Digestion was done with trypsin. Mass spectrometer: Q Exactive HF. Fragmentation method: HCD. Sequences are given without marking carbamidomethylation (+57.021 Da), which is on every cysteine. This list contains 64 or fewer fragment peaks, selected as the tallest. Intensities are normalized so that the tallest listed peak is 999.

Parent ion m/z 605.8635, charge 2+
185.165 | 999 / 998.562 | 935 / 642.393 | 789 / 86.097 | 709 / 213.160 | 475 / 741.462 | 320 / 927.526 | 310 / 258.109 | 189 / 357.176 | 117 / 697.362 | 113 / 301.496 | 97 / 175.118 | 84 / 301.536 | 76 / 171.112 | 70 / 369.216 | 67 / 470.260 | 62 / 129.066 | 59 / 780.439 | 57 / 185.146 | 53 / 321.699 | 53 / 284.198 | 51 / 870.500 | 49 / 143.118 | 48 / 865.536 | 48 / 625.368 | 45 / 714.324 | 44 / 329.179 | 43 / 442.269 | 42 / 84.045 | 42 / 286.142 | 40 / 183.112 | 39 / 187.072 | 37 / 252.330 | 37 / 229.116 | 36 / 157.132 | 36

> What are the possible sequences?
IVAGEVPATVVR - 99%

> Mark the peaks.
Imm-E-H2O	84.045
Imm-L/I	86.097
int. AG	129.066
int. VA-CO	143.118
int. VA	171.112
y1	175.118
a2	185.165
int. GE	187.072
b2	213.160
int. AGE	258.109
b3	284.198
int. GEV	286.142
y6²⁺	321.699
int. VAGE	357.176
int. VPAT	369.216
a5	442.269
b5	470.260
y6-NH3	625.368
y6	642.393
y7	741.462
y8	870.500
y9	927.526
y10	998.562